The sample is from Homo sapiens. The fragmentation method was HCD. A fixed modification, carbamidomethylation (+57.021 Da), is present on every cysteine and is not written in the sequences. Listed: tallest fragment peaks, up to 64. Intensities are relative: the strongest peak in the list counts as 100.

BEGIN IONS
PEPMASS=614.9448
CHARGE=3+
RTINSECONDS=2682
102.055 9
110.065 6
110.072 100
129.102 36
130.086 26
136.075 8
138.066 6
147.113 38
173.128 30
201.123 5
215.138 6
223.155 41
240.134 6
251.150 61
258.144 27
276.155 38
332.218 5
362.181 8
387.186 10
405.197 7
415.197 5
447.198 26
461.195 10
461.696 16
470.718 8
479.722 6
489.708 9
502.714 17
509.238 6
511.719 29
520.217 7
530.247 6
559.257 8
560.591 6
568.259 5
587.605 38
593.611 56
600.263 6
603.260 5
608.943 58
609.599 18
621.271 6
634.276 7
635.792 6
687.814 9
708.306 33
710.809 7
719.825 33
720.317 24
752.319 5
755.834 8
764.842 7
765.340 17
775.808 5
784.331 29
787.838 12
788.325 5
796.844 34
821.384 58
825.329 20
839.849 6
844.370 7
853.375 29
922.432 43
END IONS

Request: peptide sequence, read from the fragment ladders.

The precursor has m/z 614.9448 and charge 3+, which gives a neutral mass of 1841.813 Da.

y series, read from the C-terminus, beginning at water plus a proton (19.018):
y1 147.113: +128.095 = K
y2 276.155: +129.042 = E
y3 405.197: +129.042 = E
y4 520.217: +115.020 = D
y5 621.271: +101.054 = T
y6 708.306: +87.035 = S
y7 821.384: +113.078 = L/I
y8 922.432: +101.048 = T
Gap between the last y ion and the whole peptide (MH+): 920.39 = an unresolved gap

The b series goes from the N-terminus, and its starting value is a proton (1.007):
b2 251.150: +250.143 = possibly H + L/I
b4 509.238: +258.088 = a gap consistent with E + E
b6 784.331: +275.093 = possibly M(+15.99) + Q

b 784.331 plus y 922.432 differs from the neutral mass plus two protons by 137.06 = H

What the steps support is [gap 250.143][gap 258.088][gap 275.093]HTLSTDEEK; they leave the rest open. L = Leu or Ile.

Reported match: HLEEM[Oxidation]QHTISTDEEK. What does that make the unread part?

The gap of 250.143 is HL, calculated 250.143.
The gap of 258.088 is EE, calculated 258.085.
The gap of 275.093 is M[Oxidation]Q, calculated 275.094.
Total: 1841.810 Da calculated, 1841.813 Da from the precursor.

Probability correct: 99%
Fragment assignments:
ion	m/z
E immonium	102.055
H immonium	110.072
y(1)-H2O	129.102
y(1)-NH3	130.086
y(1)	147.113
internal IS-CO	173.128
internal IS	201.123
internal TI	215.138
a(2)	223.155
b(2)	251.150
y(2)-H2O	258.144
y(2)	276.155
b(3)-H2O	362.181
y(3)-H2O	387.186
y(3)	405.197
b(7)(2+)	461.195
b(8)-H2O(2+)	502.714
b(4)	509.238
b(8)(2+)	511.719
y(4)	520.217
y(9)(2+)	530.247
b(9)-H2O(2+)	559.257
b(9)(2+)	568.259
prec-CH4SO(3+)	593.611
y(5)-H2O	603.260
prec-H2O(3+)	608.943
y(5)	621.271
y(6)	708.306
b(12)-H2O(2+)	710.809
b(12)(2+)	719.825
y(13)-CH4SO(2+)	764.842
b(6)	784.331
y(13)-H2O(2+)	787.838
y(13)-NH3(2+)	788.325
y(13)(2+)	796.844
y(7)	821.384
b(14)-H2O(2+)	839.849
y(14)-H2O(2+)	844.370
y(14)(2+)	853.375
y(8)	922.432